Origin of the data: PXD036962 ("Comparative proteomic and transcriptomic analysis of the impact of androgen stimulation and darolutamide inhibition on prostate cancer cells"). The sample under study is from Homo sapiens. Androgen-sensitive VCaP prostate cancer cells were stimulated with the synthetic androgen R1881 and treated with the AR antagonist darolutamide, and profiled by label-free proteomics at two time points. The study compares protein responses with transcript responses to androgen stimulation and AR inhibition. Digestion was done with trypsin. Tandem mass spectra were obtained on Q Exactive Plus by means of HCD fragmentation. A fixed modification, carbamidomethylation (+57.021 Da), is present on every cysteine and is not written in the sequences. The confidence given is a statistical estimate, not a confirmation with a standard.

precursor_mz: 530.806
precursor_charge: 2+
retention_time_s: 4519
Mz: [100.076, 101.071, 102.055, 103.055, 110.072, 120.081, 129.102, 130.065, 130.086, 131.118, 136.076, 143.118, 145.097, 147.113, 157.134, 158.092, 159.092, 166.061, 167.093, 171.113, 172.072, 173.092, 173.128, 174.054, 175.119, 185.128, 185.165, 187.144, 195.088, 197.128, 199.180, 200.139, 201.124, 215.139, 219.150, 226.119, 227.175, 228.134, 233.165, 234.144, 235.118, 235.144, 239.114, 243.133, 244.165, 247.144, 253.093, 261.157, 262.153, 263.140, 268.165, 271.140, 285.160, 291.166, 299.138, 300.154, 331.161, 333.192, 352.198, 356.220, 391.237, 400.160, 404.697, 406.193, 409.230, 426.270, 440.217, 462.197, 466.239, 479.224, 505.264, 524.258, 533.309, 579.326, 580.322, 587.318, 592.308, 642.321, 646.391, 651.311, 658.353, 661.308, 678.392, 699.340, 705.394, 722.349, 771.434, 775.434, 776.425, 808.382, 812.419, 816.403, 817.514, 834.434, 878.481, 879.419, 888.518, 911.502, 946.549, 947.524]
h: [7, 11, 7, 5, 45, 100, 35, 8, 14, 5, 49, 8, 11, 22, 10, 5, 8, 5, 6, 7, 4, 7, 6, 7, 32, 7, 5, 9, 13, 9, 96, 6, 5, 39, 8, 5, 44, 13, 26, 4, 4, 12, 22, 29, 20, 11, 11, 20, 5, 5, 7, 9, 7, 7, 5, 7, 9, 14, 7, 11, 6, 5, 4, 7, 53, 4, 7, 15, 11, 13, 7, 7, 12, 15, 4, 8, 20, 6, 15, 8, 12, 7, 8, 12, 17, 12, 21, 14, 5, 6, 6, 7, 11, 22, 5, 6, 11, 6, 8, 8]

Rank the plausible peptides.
{"IIEKDAMIK": "almost certain, 98%"}

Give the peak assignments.
imm E (102.06) | y1-H2O+ (129.10) | y1-NH3+ (130.09) | y1+ (147.11) | a2+ (199.18) | b2+ (227.18) | b4-NH3++ (234.14) | b5-H2O++ (291.17) | b3+ (356.22) | y3+ (391.24) | y6+ (705.39) | y7+ (834.43) | y8+ (947.52)

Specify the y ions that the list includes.
y1, y3, y6, y7 and y8.

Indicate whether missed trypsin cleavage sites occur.
The peptide has 1, after K4.

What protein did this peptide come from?
Angiomotin-like protein 1 (AMOTL1, Q8IY63), residues 762 to 770 (not unique: other genes encoding it, 1).